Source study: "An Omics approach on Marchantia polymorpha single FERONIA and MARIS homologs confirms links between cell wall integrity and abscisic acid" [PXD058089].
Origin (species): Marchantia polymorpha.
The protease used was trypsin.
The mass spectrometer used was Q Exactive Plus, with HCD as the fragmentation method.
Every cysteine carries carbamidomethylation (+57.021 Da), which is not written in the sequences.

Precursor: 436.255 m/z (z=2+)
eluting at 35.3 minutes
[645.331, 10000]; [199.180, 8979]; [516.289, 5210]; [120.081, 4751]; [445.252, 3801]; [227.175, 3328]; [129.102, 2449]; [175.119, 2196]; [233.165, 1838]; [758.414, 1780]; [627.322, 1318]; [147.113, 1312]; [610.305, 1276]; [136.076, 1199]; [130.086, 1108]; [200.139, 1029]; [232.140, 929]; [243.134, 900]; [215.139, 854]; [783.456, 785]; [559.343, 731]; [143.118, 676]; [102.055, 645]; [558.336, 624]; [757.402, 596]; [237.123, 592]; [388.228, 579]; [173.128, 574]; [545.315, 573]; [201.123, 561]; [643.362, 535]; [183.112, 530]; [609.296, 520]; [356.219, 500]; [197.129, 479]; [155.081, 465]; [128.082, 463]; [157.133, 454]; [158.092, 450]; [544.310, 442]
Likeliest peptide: LLEAGGVGR
Confidence: 0.99
Next best: none found
PTMs: none
Theoretical neutral mass: 870.4923 Da
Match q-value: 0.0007
Neutral mass: 870.495 Da
Residues whose order the peaks leave open: G6-V7
Interpreted peaks: 645.33 y7 | 199.18 a2 | 516.29 y6 | 445.25 y5 | 227.18 b2 | 175.12 y1 | 758.41 y8 | 627.32 y7-H2O | 232.14 y2 | 243.13 internal LE | 215.14 internal LE-CO | 102.06 immonium E | 388.23 y4 | 356.22 b3 | 158.09 y1-NH3